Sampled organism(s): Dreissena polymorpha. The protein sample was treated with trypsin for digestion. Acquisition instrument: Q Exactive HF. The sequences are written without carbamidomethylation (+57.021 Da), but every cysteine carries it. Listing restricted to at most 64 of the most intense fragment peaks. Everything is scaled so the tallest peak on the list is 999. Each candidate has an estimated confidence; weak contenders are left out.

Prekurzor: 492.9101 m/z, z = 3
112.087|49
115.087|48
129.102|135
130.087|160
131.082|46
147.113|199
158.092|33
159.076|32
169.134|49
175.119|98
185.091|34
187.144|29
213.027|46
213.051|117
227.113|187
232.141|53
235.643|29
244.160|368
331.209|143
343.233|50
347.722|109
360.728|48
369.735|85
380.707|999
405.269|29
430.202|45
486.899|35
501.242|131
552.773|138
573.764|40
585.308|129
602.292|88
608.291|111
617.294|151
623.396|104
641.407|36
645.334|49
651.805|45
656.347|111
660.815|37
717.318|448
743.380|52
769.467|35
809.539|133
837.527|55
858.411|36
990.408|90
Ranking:
1) SREGATDSADRVGR (firm)
Mods: none
Monoisotopic mass: 1475.7077 Da
Precursor error: +0.5 ppm
Explained intensity: 69%
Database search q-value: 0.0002
Organism: Dreissena polymorpha
Precursor neutral mass: 1475.708 Da
Labelled peaks:
112.087|49 <immonium R-17>
115.087|48 <?>
129.102|135 <?>
130.087|160 <?>
131.082|46 <SA-28 internal>
147.113|199 <?>
158.092|33 <y(1)-17>
159.076|32 <SA internal>
169.134|49 <?>
175.119|98 <y(1)>
185.091|34 <?>
187.144|29 <?>
213.027|46 <?>
213.051|117 <?>
227.113|187 <b(2)-17>
232.141|53 <y(2)>
235.643|29 <y(4)-17^2>
244.160|368 <y(4)^2>
331.209|143 <y(3)>
343.233|50 <?>
347.722|109 <?>
360.728|48 <?>
369.735|85 <?>
380.707|999 <y(7)^2>
405.269|29 <?>
430.202|45 <b(4)>
486.899|35 <?>
501.242|131 <b(5)>
552.773|138 <y(11)^2>
573.764|40 <b(11)^2>
585.308|129 <y(5)-17>
602.292|88 <b(6)>
608.291|111 <y(12)-18^2>
617.294|151 <y(12)^2>
623.396|104 <?>
641.407|36 <?>
645.334|49 <?>
651.805|45 <b(13)^2>
656.347|111 <y(6)-17>
660.815|37 <?>
717.318|448 <b(7)>
743.380|52 <y(7)-17>
769.467|35 <?>
809.539|133 <?>
837.527|55 <?>
858.411|36 <y(8)-17>
990.408|90 <b(10)>